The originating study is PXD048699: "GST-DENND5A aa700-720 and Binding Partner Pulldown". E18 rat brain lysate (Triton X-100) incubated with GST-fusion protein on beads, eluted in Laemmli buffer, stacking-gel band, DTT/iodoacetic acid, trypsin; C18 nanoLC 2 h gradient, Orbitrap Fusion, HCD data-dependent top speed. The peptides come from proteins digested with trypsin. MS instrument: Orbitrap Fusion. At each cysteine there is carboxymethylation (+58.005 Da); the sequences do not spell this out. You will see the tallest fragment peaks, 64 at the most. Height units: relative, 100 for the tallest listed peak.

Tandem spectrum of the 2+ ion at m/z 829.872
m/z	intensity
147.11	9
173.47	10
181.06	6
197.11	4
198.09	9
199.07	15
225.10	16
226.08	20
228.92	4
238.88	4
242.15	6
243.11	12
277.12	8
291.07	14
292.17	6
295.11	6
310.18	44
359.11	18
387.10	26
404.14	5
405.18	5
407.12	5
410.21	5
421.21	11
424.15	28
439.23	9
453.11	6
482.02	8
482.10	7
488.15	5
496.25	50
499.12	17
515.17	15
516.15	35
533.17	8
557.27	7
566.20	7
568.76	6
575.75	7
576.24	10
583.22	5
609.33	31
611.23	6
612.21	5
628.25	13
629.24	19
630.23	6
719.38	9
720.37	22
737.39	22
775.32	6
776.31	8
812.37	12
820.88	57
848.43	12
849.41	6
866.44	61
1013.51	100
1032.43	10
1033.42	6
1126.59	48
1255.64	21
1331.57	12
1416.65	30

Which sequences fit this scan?
- QNCELFEQLGEYK (prob. 0.99)

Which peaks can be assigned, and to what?
1013.51 is y8; 866.44 is y7; 820.88 is parent-18^2+; 496.25 is y4; 1126.59 is y9; 310.18 is y2; 516.15 is b4-17; 609.33 is y5; 1416.65 is y11; 387.10 is b3-17; 720.37 is y6-17; 737.39 is y6; 1255.64 is y10; 226.08 is b2-17; 629.24 is b5-17; 225.10 is b2-18; 515.17 is b4-18; 291.07 is int CE; 628.25 is b5-18; 243.11 is b2; 848.43 is y7-18; 1331.57 is b11-18; 421.21 is y3-18; 1032.43 is b8-18; 439.23 is y3; 147.11 is y1; 719.38 is y6-18; 776.31 is b6-17; 277.12 is int FE; 533.17 is b4; 1033.42 is b8-17; 292.17 is y2-18; 775.32 is b6-18; 849.41 is y7-17; 242.15 is int QL; 405.18 is int FEQ

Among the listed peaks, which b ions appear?
b2 and b4.

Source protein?
Albumin (ALB, P02768, Homo sapiens), residues 414 to 426.